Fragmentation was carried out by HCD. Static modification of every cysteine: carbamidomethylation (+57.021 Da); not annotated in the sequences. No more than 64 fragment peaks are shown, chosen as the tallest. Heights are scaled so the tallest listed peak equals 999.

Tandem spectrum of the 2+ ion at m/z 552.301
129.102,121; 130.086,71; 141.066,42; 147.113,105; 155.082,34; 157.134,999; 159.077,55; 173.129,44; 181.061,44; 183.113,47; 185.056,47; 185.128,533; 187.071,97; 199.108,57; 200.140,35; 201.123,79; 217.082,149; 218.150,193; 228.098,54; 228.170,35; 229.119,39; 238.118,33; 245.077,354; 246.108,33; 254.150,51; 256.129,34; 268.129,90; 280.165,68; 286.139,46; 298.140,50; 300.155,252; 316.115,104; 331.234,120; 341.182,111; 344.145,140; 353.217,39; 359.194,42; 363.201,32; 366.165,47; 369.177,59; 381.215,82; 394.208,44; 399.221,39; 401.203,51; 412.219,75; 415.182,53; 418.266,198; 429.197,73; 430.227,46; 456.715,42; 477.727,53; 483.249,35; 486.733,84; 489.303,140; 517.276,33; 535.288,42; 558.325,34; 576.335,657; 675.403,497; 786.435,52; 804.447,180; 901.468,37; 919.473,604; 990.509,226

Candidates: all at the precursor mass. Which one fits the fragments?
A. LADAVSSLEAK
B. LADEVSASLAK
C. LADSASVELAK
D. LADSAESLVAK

B fits best.

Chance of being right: 99%
Ions assigned:
147.113: y1
218.150: y2
331.234: y3
418.266: y4
489.303: y5
576.335: y6
675.403: y7
804.447: y8
919.473: y9
990.509: y10
185.128: b2
300.155: b3
429.197: b4
129.102: y1-H2O
130.086: y1-NH3
200.140: y2-H2O
201.123: y2-NH3
558.325: y6-H2O
786.435: y8-H2O
901.468: y9-H2O
157.134: a2
401.203: a4
141.066: internal SA-H2O
159.077: internal SA
187.071: internal AD
217.082: internal DE-CO
228.098: internal SAS-H2O
229.119: internal EV
245.077: internal DE
246.108: internal SAS
316.115: internal ADE
344.145: internal DEV
359.194: internal SASL
415.182: internal ADEV